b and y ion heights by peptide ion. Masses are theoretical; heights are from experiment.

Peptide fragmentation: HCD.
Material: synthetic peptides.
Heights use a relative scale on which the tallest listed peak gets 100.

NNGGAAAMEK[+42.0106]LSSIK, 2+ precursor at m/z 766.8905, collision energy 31
1048.571 <100> "y_9+"
1119.608 <91> "y_10+"
977.534 <77> "y_8+"
1304.688 <48> "y_13+"
229.093 <46> "b_2+"
846.493 <41> "y_7+"
434.261 <39> "y_4+"
1247.666 <35> "y_12+"
547.345 <23> "y_5+"
1190.645 <21> "y_11+"
717.451 <19> "y_6+"
347.229 <16> "y_3+"
286.115 <14> "b_3+"
343.136 <12> "b_4+"
147.113 <11> "y_1+"
414.173 <5> "b_5+"
260.197 <4> "y_2+"
560.308 <3> "y_10++"

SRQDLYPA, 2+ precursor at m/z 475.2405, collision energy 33
187.108 <100> "y_2+"
763.373 <57> "b_6+"
600.310 <50> "b_5+"
487.226 <37> "b_4+"
244.140 <2> "b_2+"
350.171 <2> "y_3+"
372.199 <1> "b_3+"

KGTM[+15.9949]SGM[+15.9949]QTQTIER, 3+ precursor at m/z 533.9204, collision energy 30
518.293 <100> "y_4+"
646.352 <83> "y_5+"
747.400 <34> "y_6+"
578.260 <31> "b_6+"
725.296 <29> "b_7+"
477.705 <28> "b_9++"
363.151 <27> "b_7++"
417.246 <26> "y_3+"
304.162 <22> "y_2+"
175.119 <19> "y_1+"
853.354 <15> "b_8+"
289.634 <13> "b_6++"
875.458 <9> "y_7+"
427.181 <8> "b_8++"
434.207 <8> "b_4+"
186.124 <7> "b_2+"
954.402 <7> "b_9+"

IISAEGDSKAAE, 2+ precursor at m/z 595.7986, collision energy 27
964.422 <100> "y_10+"
227.175 <33> "b_2+"
677.310 <22> "y_7+"
806.353 <17> "y_8+"
877.390 <13> "y_9+"
148.060 <8> "y_1+"
314.207 <8> "b_3+"
505.262 <8> "y_5+"
1077.506 <7> "y_11+"
219.098 <4> "y_2+"
482.715 <3> "y_10++"
514.287 <3> "b_5+"
620.289 <3> "y_6+"
972.500 <3> "b_10+"
1043.537 <3> "b_11+"
385.245 <2> "b_4+"